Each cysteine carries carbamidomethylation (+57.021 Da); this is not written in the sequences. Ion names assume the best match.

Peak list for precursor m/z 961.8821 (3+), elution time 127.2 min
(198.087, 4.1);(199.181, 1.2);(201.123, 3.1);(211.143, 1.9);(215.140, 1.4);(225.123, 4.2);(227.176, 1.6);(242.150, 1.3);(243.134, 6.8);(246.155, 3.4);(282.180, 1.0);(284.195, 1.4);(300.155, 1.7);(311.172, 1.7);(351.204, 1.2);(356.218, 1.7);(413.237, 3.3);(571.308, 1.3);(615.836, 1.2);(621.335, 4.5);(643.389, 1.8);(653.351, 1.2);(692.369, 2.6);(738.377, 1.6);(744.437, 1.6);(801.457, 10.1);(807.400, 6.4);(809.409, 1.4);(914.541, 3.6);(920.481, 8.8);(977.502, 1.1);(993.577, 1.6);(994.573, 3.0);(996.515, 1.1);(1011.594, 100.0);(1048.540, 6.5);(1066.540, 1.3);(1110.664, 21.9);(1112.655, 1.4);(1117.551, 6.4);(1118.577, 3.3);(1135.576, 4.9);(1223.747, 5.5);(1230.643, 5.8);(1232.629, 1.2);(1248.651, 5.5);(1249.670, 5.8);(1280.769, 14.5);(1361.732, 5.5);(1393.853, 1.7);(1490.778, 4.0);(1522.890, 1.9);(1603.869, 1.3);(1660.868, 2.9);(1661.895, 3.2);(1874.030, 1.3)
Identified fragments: 199.181: internal LI-CO, 201.123: internal SL, 211.143: internal PL, 215.140: internal IE-CO, 225.123: internal IE-H2O, 227.176: internal LI, 242.150: b3, 243.134: internal IE, 246.155: y2, 284.195: internal LGI, 300.155: internal VAE, 311.172: b6^2, 356.218: internal LIE, 413.237: internal LADI, 621.335: b6, 643.389: y6, 692.369: b7, 744.437: y7, 801.457: y8, 807.400: b8, 914.541: y9, 920.481: b9, 993.577: y10-H2O, 994.573: y10-NH3, 1011.594: y10, 1048.540: b10, 1110.664: y11, 1117.551: b11-H2O, 1135.576: b11, 1223.747: y12, 1230.643: b12-H2O, 1248.651: b12, 1280.769: y13, 1361.732: b13, 1393.853: y14, 1490.778: b14, 1522.890: y15, 1603.869: b15
Interpretation: AVAEHLADIQSLIELGIVPLGTGNLLAR, probability 99%
Mods: none | Chemical formula: C129H219N35O39 | Calculated mass: 2882.6229 Da | Precursor mass error: +0.5 ppm | Intensity explained: 88% | Observed mass: 2882.624 Da | Order taken from the database: A1-A3, E4-L6, G23-L26, A27-R28

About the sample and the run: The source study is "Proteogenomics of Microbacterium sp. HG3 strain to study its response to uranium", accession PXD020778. The sample derives from Microbacterium sp. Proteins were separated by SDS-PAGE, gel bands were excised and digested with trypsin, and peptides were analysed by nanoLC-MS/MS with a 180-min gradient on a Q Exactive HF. Sample conditions: strain: HG3. Proteins were digested with trypsin. Instrument | Q Exactive HF.